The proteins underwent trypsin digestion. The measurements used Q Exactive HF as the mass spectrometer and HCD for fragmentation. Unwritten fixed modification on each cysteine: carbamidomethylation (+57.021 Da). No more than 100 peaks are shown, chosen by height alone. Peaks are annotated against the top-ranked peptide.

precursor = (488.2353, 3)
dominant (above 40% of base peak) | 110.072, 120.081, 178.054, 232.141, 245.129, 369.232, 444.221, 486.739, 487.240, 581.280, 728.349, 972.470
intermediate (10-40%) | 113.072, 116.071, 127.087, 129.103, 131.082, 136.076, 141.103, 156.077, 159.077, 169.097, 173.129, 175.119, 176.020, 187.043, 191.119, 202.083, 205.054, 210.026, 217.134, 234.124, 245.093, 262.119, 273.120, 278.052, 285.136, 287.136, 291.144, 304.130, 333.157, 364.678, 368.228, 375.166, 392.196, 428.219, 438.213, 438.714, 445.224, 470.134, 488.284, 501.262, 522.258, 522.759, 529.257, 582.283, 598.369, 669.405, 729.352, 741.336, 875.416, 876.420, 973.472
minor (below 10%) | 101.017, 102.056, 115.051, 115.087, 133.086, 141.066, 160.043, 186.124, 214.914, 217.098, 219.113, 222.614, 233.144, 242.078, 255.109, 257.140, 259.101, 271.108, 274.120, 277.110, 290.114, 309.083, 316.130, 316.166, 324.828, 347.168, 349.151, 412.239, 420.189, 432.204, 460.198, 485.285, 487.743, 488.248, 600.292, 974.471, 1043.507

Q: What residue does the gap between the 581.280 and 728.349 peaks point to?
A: The interval measures 147.069 and matches phenylalanine (F), residue mass 147.068.

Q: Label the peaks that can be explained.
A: 175.119 [y1 +R]; 232.141 [y2 +G]; 347.168 [y3 +D]; 444.221 [y4 +P]; 222.614 [y4++]; 581.280 [y5 +H]; 291.144 [y5++]; 728.349 [y6 +F]; 364.678 [y6++]; 875.416 [y7 +F]; 438.213 [y7++]; 972.470 [y8 +P]; 1043.507 [y9 +A]; 522.258 [y9++]; 159.077 [b2 +AS]; 273.120 [b3 +N]; 420.189 [b4 +F]; 141.066 [b2-H2O]; 255.109 [b3-H2O]; 131.082 [a2]; 392.196 [a4]; 141.103 [internal AP-CO]; 169.097 [internal AP]; 191.119 [internal FA-CO]; 202.083 [internal SN]; 217.134 [internal PF-CO]; 219.113 [internal FA]; 234.124 [internal NF-CO]; 245.129 [internal PF]; 257.140 [internal FH-CO]; 262.119 [internal NF]; 285.136 [internal FH]; 316.166 [internal FAP]; 333.157 [internal NFA]; 349.151 [internal SNF]; 432.204 [internal FFH]; 529.257 [internal PFFH]; 741.336 [internal PFFHPD]; 110.072 [H immonium]; 120.081 [F immonium]; 233.144 [y2 13C]; 438.714 [y7++ 13C]; 445.224 [y4 13C]; 522.759 [y9++ 13C]; 582.283 [y5 13C]; 729.352 [y6 13C]; 876.420 [y7 13C]; 973.472 [y8 13C]; 974.471 [y8 13C2]

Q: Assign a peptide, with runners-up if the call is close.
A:
1. ASNFAPFFHPDGR, probability 99%

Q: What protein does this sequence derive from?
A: TolB protein (NITINOP_1163, A0A0S4KSI6), residues 291 to 303.

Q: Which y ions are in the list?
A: y1, y2, y3, y4, y5, y6, y7, y8 and y9.

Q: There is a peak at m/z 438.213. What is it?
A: The peak at m/z 438.213 belongs to y7++, i.e. the last 7 residues (FFHPDGR), charge 2+.

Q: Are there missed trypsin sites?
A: No missed sites.